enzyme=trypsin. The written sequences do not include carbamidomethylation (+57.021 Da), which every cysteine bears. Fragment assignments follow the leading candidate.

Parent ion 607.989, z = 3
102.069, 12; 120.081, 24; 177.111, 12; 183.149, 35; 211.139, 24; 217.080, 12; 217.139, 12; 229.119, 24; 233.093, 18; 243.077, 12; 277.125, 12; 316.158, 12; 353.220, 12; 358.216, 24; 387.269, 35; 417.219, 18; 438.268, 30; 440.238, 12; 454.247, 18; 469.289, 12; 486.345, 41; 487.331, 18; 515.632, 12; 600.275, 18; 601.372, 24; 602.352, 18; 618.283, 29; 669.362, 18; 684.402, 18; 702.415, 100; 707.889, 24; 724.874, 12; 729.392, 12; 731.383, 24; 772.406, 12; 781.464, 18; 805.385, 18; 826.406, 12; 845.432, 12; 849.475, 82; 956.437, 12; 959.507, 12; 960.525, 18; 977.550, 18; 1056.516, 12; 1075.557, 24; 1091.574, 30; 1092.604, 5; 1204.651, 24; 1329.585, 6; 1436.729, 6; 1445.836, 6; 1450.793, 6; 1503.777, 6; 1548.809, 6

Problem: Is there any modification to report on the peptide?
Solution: No reportable modification.

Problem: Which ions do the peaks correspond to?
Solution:
387.27,y3 +LVR
486.35,y4 +V
601.37,y5 +D
702.42,y6 +T
849.48,y7 +F
977.55,y8 +Q
1091.57,y9 +N
1204.65,y10 +I
618.28,b5
731.38,b6 +I
845.43,b7 +N
684.40,y6-H2O
960.53,y8-NH3
243.08,b2-H2O
600.28,b5-H2O
956.44,b8-NH3
233.09,a2
217.08,int TD
438.27,int PIIN
120.08,imm. F

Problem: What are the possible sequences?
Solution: {"EMFPIINQFTDVLVR": "99%"}

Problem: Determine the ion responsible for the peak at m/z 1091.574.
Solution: Ion y9 is the peak at m/z 1091.574: the last 9 residues (NQFTDVLVR), charge 1+.

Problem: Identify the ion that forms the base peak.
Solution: The signal at m/z 702.415 corresponds to y6, namely the last 6 residues (TDVLVR), charge 1+.

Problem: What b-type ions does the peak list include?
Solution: b5, b6 and b7.

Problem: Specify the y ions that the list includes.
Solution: y3, y4, y5, y6, y7, y8, y9 and y10.